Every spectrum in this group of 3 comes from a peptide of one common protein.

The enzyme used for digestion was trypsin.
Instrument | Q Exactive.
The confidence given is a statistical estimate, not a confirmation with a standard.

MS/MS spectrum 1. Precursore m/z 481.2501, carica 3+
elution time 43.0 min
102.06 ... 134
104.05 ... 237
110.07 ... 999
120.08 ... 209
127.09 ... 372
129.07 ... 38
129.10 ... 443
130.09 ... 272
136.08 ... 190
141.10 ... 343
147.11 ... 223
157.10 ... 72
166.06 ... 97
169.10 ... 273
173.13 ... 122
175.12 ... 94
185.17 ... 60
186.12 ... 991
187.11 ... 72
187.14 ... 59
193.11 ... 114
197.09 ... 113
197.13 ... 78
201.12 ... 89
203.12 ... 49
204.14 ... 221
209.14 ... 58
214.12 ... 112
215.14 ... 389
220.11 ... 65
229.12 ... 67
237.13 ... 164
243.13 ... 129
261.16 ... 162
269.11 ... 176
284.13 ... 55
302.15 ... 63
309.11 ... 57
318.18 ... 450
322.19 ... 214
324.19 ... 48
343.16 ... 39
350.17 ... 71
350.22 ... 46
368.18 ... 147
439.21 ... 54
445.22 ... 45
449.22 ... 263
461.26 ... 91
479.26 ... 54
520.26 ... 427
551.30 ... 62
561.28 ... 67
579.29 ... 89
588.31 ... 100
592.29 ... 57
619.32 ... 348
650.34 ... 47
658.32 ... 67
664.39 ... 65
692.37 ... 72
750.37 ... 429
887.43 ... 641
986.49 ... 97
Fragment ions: 102.06 is imm E | 104.05 is imm M | 110.07 is imm H | 129.10 is y1-H2O | 130.09 is y1-NH3 | 147.11 is y1 | 186.12 is a2 | 187.11 is y2-NH3 | 197.09 is b2-NH3 | 201.12 is int. VE-CO | 204.14 is y2 | 209.14 is int. VH-CO | 214.12 is b2 | 215.14 is int. EI-CO | 229.12 is int. VE | 237.13 is int. VH | 243.13 is int. EI | 261.16 is y3 | 269.11 is int. HM | 302.15 is int. MVA | 318.18 is y4 | 343.16 is b3 | 350.22 is int. IVH | 368.18 is int. VHM | 439.21 is int. HMVA | 449.22 is y5 | 479.26 is int. EIVH | 520.26 is y6 | 619.32 is y7 | 692.37 is b6 | 750.37 is y8 | 887.43 is y9 | 986.49 is y10
Possible sequences:
* NVEIVHMVAMGGGK (0.99)

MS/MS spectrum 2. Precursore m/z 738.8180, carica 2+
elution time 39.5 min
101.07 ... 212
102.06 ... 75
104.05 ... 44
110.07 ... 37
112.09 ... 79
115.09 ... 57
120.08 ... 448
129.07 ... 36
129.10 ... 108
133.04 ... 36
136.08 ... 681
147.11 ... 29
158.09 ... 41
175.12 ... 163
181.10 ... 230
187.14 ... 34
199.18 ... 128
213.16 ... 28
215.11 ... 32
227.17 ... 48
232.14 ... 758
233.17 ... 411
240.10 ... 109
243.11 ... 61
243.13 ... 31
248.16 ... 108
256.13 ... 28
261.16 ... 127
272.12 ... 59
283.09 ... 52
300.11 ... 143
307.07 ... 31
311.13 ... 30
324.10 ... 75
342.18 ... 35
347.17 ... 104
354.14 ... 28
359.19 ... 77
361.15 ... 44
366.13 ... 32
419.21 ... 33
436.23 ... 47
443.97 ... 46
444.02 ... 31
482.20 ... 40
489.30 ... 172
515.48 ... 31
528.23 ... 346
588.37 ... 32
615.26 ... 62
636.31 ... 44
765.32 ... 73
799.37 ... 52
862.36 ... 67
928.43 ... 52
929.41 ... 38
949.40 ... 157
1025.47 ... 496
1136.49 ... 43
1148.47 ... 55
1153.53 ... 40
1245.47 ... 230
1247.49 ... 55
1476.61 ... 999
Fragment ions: 101.07 is imm Q | 102.06 is imm E | 112.09 is imm R-NH3 | 120.08 is imm F | 133.04 is imm C(cam) | 136.08 is imm Y | 158.09 is y1-NH3 | 175.12 is y1 | 324.10 is b2 | 419.21 is y3-NH3 | 436.23 is y3 | 636.31 is y5 | 799.37 is y6 | 928.43 is y7 | 1025.47 is y8 | 1136.49 is y9-NH3 | 1153.53 is y9 | 1476.61 is parent
Possible sequences:
* YC(cam)QPEYAENFR (0.99)

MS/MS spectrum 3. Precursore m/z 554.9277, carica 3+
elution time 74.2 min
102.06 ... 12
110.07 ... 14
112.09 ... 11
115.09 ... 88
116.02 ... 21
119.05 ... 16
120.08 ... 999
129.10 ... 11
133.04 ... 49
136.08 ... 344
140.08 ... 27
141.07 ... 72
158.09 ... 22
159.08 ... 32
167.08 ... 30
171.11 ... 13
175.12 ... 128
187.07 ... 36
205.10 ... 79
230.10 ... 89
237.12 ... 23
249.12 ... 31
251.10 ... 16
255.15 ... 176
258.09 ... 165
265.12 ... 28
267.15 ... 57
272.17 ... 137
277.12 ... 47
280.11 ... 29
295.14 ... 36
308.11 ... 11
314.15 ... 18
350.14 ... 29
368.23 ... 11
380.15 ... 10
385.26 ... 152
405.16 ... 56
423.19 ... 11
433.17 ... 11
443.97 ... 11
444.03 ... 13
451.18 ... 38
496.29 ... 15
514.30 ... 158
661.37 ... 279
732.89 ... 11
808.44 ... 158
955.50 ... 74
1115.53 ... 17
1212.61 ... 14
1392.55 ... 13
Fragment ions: 102.06 is imm E | 112.09 is imm R-NH3 | 120.08 is imm F | 133.04 is imm C(cam) | 136.08 is imm Y | 158.09 is y1-NH3 | 159.08 is a2 | 175.12 is y1 | 187.07 is b2 | 230.10 is int. PC(cam)-CO | 237.12 is int. YT-CO | 249.12 is int. FE-CO | 255.15 is y2-NH3 | 258.09 is int. PC(cam) | 265.12 is int. YT | 267.15 is int. FF-CO | 272.17 is y2 | 277.12 is int. FE | 280.11 is int. C(cam)F-CO | 295.14 is int. FF | 308.11 is int. C(cam)F | 350.14 is b3 | 368.23 is y3-NH3 | 380.15 is int. DYT | 385.26 is y3 | 405.16 is int. PC(cam)F | 423.19 is a4 | 451.18 is b4 | 496.29 is y4-H2O | 514.30 is y4 | 661.37 is y5 | 808.44 is y6 | 955.50 is y7 | 1115.53 is y8
Possible sequences:
* ADYTPC(cam)FFFEIPR (0.99)

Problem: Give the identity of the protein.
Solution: 4-hydroxybutyrate CoA-transferase (HMPREF9195_01873, A0AA87NTL5, Treponema medium).

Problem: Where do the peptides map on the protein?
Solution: NVEIVHMVAMGGGK (53-66), YCQPEYAENFR (67-77), ADYTPCFFFEIPR (96-108).

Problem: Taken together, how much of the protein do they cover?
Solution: That is 38 of 432 residues, so 9%.